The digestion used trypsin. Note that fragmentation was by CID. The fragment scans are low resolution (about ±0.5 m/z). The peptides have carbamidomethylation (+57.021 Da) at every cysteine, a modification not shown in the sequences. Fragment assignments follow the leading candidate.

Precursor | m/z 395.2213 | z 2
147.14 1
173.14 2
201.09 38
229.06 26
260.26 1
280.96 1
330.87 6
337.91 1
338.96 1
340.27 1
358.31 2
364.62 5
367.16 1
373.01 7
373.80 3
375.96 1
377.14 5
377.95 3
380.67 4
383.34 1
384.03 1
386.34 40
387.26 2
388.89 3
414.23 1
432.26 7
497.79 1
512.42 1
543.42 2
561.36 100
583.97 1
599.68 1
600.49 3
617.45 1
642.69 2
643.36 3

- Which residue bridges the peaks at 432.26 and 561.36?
  gap=129.10; residue=glutamate (E); residue mass=129.04

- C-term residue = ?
  Lysine [K].

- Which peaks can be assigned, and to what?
  y4 (432.26) | y5 (561.36) | b2 (229.06) | b3 (358.31) | b6 (643.36) | a2 (201.09) | precursor-H2O 2+ (386.34)

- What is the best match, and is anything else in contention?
  DIETALK, 98%

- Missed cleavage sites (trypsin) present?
  None were missed.

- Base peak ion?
  The ion y5 accounts for m/z 561.36: the last 5 residues (ETALK), charge 1+.